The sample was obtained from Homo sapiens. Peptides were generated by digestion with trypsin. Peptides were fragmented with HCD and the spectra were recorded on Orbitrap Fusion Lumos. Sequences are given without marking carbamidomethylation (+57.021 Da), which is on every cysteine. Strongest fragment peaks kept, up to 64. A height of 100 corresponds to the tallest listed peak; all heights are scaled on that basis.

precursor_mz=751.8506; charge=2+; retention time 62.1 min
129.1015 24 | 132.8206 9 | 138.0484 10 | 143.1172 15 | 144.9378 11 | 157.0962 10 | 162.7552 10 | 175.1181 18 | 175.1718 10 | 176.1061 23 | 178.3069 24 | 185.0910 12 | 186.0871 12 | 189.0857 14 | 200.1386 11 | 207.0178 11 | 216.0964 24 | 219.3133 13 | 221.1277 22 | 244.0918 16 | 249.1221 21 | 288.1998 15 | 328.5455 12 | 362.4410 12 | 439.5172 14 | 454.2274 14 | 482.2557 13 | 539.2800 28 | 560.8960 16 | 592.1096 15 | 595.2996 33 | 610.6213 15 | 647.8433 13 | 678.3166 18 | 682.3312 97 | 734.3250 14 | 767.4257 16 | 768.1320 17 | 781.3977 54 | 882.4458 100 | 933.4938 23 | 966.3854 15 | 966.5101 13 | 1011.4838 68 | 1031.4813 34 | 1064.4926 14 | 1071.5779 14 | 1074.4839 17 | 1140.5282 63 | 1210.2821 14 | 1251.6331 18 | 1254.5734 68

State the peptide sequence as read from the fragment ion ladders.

Neutral mass 1501.687 Da (precursor m/z 751.8506, 2+).

In the y series, reading runs from the C-terminus and begins at water plus a proton (19.018):
y1 175.1181: +156.1003 = R
y2 288.1998: +113.0817 = L/I
y4 595.2996: +307.0998 = a gap, perhaps C(+57.02) + F
y5 682.3312: +87.0316 = S
y6 781.3977: +99.0665 = V
y7 882.4458: +101.0481 = T
y8 1011.4838: +129.0380 = E
y9 1140.5282: +129.0444 = E
y10 1254.5734: +114.0452 = N
MH+ exceeds the last y ion by 248.12, corresponding to a gap, perhaps F + T

The steps fix {248.12}NEETVS{307.0998}LR, where a mass stands for residues that they leave open. L is written for L/I.

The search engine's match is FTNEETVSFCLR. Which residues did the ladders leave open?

- FT: calculated 248.116, observed 248.12
- FC(cam): calculated 307.099, observed 307.0998
Peptide mass: 1501.687 Da (calculated).

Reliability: 99%
Explained peaks: 175.1181 [y1], 216.0964 [internal TN], 221.1277 [a2], 244.0918 [internal NE], 249.1221 [b2], 288.1998 [y2], 595.2996 [y4], 678.3166 [y11^2], 682.3312 [y5], 781.3977 [y6], 882.4458 [y7], 1011.4838 [y8], 1140.5282 [y9], 1254.5734 [y10]